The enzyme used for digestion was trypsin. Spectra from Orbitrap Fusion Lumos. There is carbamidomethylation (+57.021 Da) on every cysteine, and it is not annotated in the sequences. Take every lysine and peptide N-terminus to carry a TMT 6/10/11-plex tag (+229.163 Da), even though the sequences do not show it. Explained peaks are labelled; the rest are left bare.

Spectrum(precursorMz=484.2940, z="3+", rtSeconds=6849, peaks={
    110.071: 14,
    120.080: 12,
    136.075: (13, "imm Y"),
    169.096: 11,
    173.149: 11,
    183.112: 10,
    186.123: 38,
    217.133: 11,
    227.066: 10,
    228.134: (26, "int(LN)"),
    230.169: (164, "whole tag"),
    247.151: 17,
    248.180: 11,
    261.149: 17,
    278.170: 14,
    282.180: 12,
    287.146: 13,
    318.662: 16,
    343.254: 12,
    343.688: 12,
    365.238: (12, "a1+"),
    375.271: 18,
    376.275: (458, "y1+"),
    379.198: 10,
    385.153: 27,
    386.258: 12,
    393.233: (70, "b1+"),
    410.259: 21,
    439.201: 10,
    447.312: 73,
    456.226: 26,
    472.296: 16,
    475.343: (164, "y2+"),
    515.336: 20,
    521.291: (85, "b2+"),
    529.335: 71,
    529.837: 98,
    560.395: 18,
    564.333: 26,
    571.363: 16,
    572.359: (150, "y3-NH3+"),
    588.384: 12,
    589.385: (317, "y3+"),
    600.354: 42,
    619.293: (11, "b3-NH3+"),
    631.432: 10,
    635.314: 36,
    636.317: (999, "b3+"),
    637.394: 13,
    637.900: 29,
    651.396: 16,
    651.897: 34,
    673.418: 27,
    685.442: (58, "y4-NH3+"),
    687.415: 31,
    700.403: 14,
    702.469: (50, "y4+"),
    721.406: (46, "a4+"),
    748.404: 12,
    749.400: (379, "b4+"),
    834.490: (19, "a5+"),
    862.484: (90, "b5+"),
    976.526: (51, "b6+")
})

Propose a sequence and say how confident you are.
YQDLLNVK
Posterior probability: 99%
Not ruled out: none close